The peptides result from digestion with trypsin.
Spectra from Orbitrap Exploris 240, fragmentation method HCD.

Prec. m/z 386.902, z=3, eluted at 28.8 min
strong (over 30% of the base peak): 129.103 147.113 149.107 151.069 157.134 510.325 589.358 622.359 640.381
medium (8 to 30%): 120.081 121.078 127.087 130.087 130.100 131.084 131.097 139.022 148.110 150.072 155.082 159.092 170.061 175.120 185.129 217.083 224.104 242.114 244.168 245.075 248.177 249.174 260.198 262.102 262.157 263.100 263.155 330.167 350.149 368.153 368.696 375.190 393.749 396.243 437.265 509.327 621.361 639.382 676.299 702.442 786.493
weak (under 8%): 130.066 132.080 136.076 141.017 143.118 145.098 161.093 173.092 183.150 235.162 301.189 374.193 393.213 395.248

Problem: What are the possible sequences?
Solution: LATSPLKFPGK
Match probability: 99%

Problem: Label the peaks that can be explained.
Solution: 147.113 = y_1; 301.189 = y_3; 786.493 = y_7; 393.749 = y_7++; 437.265 = y_8++; 185.129 = b_2; 129.103 = y_1-H2O; 130.087 = y_1-NH3; 157.134 = a_2; 120.081 = Imm-F